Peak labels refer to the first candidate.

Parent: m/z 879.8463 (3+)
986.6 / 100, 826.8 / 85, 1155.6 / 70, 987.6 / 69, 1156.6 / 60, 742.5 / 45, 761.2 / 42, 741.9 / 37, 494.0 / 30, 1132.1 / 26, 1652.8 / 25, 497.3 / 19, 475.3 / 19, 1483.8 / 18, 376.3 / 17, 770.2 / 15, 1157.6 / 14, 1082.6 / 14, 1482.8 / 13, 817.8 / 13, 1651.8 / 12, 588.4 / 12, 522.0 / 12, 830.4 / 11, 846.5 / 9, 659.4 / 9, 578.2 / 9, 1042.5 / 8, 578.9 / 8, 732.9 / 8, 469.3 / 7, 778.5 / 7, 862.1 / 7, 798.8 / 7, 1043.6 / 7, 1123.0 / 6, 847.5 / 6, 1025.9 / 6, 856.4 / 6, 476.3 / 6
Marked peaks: 376.3 is y1 +K(tmt); 475.3 is y2 +V; 588.4 is y3 +L; 659.4 is y4 +A; 986.6 is y7 +PTE; 494.0 is y7 2+; 1156.6 is y9 +GI; 578.9 is y9 2+; 1482.8 is y12 +PQT; 798.8 is y13 2+ +L; 1042.5 is b9; 522.0 is b9 2+; 1155.6 is b10 +L; 770.2 is b14 2+; 1651.8 is b15 +I; 826.8 is b15 2+; 469.3 is b3-H2O; 856.4 is b7-H2O; 761.2 is b14-H2O 2+; 846.5 is a7; 741.9 is y12 2+ or b13 2+; 1082.6 is y8-NH3 or b20 2+; 476.3 is y2 iso1; 987.6 is y7 iso1; 1043.6 is b9 iso1; 1157.6 is y9 iso1
What it could be:
1. (tmt)-GSITQGTPALPQTGIPTEALVK(tmt) [0.90]
PTMs: a TMT 6/10/11-plex tag on the N-terminus and a TMT 6/10/11-plex tag on K22
Intensity explained: 77%
Backbone bonds with an ion: 9 of 21
Organism: Homo sapiens
Precursor neutral mass: 2636.517 Da
Order not shown by the fragments: G1-A9, P11-T13, P16-E18

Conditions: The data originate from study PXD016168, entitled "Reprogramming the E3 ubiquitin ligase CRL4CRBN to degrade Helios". The sample was taken from Homo sapiens. Conditions of this sample: run type: fraction series; strain: Jurkat; material: cells; health: T-cell acute lymphoblastic leukemia cell line; time: 4 hours; tmt channels: vehicle (DMSO) x3, ALV1 1 µM, ALV2 1 µM; fraction: 2. The digest was prepared with trypsin. Spectra were acquired by CID fragmentation; the instrument was Orbitrap Fusion Lumos. Fragments were measured at unit resolution, so match them within 0.5 m/z.